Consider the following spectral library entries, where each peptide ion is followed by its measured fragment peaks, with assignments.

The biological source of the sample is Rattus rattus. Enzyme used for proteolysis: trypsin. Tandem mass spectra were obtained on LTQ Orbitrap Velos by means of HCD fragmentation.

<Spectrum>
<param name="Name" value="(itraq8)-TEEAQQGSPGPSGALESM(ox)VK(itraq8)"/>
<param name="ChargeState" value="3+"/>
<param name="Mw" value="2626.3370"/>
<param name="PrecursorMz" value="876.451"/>
<mz_array>110.071 127.087 139.087 141.094 143.101 145.101 147.109 155.081 157.097 161.112 167.082 175.118 185.092 200.106 201.184 203.183 205.191 219.194 221.195 224.103 235.119 240.099 242.113 243.136 285.159 305.210 313.152 321.158 348.202 362.229 376.244 388.247 406.258 419.242 429.089 439.227 444.724 445.120 445.232 447.096 451.317 467.225 533.279 535.298 550.381 552.314 634.337 636.347 664.341 720.455 735.380 752.406 763.371 784.455 835.443 845.422 849.506 863.435 962.581 991.484 1048.516 1107.562 1117.560 1135.546</mz_array>
<intensity_array>1 2 2 2 2 2 2 2 2 1 1 3 2 1 6 3 2 4 2 3 8 1 2 1 1 2 3 2 2 2 1 3 4 1 17 2 1 100 72 2 7 2 1 6 4 1 2 2 13 3 8 1 2 1 2 1 1 5 2 2 2 2 1 2</intensity_array>
<assignment>"" "" "" "" "" "" "" "" "" "" "" "" "" "" "" "" "" "" "" "" "" "" "" "" "" "cleaved tag" "" "" "" "" "" "" "b1" "" "" "" "" "" "" "" "y1" "" "" "b2" "y2" "" "" "a3" "b3" "y4-CH4SO" "b4" "" "" "y4" "a5" "b5-H2O" "" "b5" "y6-CH4SO" "b6" "b7" "a8" "" "b8"</assignment>
</Spectrum>
Confidence in the match: 99%